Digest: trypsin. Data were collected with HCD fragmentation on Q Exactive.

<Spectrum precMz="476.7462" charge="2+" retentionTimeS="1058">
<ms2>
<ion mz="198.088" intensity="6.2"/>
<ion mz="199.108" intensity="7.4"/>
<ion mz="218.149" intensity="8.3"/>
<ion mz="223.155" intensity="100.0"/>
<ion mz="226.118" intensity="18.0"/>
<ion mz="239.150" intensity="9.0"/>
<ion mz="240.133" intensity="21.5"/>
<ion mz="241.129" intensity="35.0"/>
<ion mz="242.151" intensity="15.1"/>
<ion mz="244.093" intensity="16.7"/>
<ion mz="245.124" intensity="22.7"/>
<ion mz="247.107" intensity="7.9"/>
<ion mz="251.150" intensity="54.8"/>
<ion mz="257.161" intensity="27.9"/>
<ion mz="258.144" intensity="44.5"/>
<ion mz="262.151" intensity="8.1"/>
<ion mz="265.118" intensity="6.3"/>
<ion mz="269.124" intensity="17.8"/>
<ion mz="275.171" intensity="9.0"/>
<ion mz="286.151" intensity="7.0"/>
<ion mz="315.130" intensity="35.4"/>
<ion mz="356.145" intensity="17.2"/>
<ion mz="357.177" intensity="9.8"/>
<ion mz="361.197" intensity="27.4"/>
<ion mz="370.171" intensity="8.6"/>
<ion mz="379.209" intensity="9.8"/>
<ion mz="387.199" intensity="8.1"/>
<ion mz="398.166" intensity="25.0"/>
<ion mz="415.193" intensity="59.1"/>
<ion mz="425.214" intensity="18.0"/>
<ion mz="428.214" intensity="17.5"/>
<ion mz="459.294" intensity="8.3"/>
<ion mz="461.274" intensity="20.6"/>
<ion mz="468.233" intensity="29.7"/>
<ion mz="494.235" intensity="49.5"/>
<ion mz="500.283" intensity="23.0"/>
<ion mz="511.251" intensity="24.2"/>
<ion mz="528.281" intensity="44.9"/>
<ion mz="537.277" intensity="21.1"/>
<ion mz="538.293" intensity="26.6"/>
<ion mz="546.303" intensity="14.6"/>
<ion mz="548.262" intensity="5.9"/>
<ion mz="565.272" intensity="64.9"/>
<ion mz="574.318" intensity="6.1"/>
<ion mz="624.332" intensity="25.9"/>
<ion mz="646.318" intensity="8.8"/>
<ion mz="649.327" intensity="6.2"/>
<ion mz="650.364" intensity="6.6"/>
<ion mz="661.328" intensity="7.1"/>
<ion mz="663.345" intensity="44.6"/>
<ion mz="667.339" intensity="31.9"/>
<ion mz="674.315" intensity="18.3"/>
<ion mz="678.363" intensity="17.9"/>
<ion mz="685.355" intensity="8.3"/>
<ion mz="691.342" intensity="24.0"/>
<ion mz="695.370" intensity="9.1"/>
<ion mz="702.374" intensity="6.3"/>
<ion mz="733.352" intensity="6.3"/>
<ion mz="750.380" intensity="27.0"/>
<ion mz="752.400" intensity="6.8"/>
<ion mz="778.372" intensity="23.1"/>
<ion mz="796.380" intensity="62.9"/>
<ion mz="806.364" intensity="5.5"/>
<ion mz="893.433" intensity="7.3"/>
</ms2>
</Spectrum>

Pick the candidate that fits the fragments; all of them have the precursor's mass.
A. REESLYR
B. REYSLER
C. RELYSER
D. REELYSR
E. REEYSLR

D fits best. Per candidate, the matched b and y ions number 6 for A, 5 for B, 5 for C, 10 for D and 6 for E.

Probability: 99%
Labelled peaks: y2-NH3 245.124, y2 262.151, b2-NH3 269.124, b2 286.151, a3 387.199, b3-NH3 398.166, b3 415.193, y3 425.214, precursor-NH3²⁺ 468.233, a4 500.283, b4-NH3 511.251, b4 528.281, y4 538.293, y5-H2O 649.327, a5 663.345, y5 667.339, b5-NH3 674.315, b5 691.342, a6 750.380, b6 778.372, y6 796.380
Likely interfering peptide: HIQDAIQK (2+, m/z 476.76): b2 251.150, y2 275.171, b3 379.209, y4 459.294, b4 494.235, b5 565.272, y5 574.318, y6 702.374